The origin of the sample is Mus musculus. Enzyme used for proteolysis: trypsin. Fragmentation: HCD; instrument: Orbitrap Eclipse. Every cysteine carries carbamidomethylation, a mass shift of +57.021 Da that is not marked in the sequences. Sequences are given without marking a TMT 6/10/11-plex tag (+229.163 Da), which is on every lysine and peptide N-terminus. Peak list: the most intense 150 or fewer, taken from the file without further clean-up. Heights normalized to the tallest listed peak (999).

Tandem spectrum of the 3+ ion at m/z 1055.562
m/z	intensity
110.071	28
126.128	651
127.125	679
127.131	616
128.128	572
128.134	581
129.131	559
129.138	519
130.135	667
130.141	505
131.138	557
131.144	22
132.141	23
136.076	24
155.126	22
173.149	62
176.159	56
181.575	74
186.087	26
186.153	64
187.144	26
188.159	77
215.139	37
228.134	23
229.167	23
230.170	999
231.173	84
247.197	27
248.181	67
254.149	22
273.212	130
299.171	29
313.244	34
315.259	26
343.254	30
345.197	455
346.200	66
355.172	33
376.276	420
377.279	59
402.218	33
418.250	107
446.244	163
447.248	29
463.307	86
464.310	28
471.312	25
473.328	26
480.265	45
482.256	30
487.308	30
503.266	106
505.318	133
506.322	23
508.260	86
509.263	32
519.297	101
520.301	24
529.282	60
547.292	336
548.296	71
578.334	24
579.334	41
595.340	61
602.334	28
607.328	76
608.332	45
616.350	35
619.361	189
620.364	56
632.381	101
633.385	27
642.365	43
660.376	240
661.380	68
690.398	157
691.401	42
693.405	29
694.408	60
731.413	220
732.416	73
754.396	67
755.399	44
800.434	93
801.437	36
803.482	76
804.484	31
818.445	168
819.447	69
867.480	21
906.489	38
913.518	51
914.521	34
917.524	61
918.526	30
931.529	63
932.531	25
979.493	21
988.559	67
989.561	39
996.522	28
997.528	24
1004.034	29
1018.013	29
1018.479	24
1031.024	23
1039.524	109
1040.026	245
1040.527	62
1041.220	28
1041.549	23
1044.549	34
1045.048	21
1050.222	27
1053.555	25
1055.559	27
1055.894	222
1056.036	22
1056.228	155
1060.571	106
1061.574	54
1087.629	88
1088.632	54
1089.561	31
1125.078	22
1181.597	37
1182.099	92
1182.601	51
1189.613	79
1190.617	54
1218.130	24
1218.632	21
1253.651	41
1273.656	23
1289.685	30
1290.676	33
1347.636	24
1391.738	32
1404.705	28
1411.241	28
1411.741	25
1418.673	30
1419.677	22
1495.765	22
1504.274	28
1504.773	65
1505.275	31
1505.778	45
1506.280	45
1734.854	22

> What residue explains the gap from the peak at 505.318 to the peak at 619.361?
The spacing comes out at 114.043. That corresponds to asparagine (N), residue mass 114.043.

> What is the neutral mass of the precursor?
Using (m/z − 1.00728) × 3, the mass is 3163.664 Da.

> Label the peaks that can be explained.
mz,ion
376.276,y1+
505.318,y2+
619.361,y3+
690.398,y4+
803.482,y5+
917.524,y6+
988.559,y7+
1087.629,y8+
1289.685,y10+
345.197,b1+
446.244,b2+
547.292,b3+
660.376,b4+
731.413,b5+
818.445,b6+
931.529,b7+
1060.571,b8+
1189.613,b9+
1404.705,b11+
1039.524,b17++
1181.597,b20++
1273.656,b22++
487.308,y2-H2O+
602.334,y3-NH3+
1044.549,y17-NH3++
529.282,b3-H2O+
642.365,b4-H2O+
800.434,b6-H2O+
913.518,b7-H2O+
418.250,a2+
519.297,a3+
632.381,a4+
1055.559,parent+++
186.087,internal-AN
187.144,internal-TI-CO
215.139,internal-TI
228.134,internal-NL
299.171,internal-ANL
230.170,cleaved tag
126.128,reporter ion
127.125,reporter ion
127.131,reporter ion
128.128,reporter ion
128.134,reporter ion
129.131,reporter ion
129.138,reporter ion
130.135,reporter ion
130.141,reporter ion
131.138,reporter ion
131.144,reporter ion
132.141,reporter ion iso1
231.173,cleaved tag iso1
346.200,b1+ iso1
377.279,y1+ iso1
447.248,b2+ iso1
506.322,y2+ iso1
520.301,a3+ iso1
548.296,b3+ iso1
620.364,y3+ iso1
633.385,a4+ iso1
661.380,b4+ iso1
691.401,y4+ iso1
732.416,b5+ iso1
801.437,b6-H2O+ iso1
804.484,y5+ iso1
819.447,b6+ iso1
914.521,b7-H2O+ iso1
918.526,y6+ iso1
932.531,b7+ iso1
989.561,y7+ iso1
1040.026,b17++ iso1
1040.527,b17++ iso2
1045.048,y17-NH3++ iso1
1061.574,b8+ iso1
1088.632,y8+ iso1
1182.099,b20++ iso1
1182.601,b20++ iso2
1190.617,b9+ iso1

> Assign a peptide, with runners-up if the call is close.
DTTIASLEETNRTLTSDVANLANEK
Conf.: confident, 99%
Other candidates: none
Likely also present: DYVFIEFCVEDSK (2+), giving y2+ 463.307, b2+ 508.260, y3+ 578.334, b3+ 607.328, b4+ 754.396, b5+ 867.480, b6+ 996.522